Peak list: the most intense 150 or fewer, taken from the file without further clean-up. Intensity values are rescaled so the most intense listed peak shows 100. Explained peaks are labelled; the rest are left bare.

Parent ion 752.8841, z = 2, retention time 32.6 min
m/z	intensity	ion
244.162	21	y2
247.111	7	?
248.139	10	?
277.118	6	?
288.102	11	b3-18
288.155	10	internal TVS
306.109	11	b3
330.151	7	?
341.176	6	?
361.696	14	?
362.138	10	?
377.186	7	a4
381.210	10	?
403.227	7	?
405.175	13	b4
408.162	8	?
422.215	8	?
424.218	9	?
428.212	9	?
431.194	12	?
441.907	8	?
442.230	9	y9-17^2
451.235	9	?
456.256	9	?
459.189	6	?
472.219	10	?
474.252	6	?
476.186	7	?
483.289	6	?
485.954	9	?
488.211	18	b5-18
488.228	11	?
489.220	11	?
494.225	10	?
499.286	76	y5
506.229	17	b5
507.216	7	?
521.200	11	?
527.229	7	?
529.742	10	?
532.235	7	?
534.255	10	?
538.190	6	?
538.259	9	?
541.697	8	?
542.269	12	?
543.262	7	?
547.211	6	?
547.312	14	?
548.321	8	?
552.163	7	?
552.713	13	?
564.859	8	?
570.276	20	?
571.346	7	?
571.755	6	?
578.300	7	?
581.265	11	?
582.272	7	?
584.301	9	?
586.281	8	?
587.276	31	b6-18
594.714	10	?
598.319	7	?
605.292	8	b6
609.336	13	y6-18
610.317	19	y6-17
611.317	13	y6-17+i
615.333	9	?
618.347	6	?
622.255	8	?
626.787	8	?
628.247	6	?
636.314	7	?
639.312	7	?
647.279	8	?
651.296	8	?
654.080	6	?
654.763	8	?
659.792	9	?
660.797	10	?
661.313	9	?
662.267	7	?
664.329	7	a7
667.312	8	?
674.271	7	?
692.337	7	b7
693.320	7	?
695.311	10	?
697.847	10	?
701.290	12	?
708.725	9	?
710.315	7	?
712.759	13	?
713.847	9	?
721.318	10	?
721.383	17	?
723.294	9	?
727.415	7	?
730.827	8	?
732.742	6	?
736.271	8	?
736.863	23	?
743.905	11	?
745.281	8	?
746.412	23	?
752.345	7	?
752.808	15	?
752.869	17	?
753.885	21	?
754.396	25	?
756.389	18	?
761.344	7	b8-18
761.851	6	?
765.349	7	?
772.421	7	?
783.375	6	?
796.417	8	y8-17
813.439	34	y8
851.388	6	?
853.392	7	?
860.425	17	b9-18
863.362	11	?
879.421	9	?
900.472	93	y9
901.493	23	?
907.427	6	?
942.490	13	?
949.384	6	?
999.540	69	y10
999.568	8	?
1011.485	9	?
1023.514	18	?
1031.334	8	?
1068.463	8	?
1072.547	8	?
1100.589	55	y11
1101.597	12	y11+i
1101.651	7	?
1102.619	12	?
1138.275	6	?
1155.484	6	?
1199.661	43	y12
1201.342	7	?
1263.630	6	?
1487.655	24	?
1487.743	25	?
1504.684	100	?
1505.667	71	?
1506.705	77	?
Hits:
1) GTM[Oxidation]VTVSSVQPSAPK (prob. 0.99)
Chemical formula: C63H109N17O23S
Matched intensity: 31%
Backbone bonds with an ion: 7 of 14

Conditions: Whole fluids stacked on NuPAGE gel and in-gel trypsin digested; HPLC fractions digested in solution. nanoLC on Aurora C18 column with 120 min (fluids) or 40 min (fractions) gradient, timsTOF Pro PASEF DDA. The peptides result from digestion with trypsin. Mass spectrometer: timsTOF Pro.